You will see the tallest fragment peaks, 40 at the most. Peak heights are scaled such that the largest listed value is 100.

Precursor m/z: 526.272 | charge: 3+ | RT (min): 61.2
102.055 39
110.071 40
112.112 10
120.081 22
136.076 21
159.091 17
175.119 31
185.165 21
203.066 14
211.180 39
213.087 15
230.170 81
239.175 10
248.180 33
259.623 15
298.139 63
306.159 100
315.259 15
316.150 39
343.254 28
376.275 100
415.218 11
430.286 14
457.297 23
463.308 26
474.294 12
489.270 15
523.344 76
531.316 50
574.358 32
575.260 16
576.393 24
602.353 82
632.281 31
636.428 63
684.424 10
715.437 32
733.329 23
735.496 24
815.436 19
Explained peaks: 306.159 y2, 602.353 b4, 230.170 cleaved tag, 531.316 b3, 102.055 immonium E, 715.437 b5, 574.358 a4, 175.119 y1, 632.281 y6, 343.254 b1, 733.329 y7, 575.260 y5, 259.623 y4^2, 315.259 a1, 474.294 b2, 415.218 int. ALET
Best candidate: [+229.1629]-IMGALETGGPDMR - 99%
Chemical formula: C63[13C]4H114N17[15N]O21S2
Monoisotopic mass: 1575.7952 Da
Matched intensity: 45%
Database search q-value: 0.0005
Protein: Keratin 18b (LOC100696071, I3KTF3)
Protein positions: 120-132
Protein's organism: Oreochromis niloticus
Neutral mass: 1575.794 Da
Residues whose order the peaks leave open: P10-D11

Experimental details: Material from Oreochromis niloticus niloticus was analysed. The proteins underwent trypsin digestion. Acquired on Q Exactive with HCD.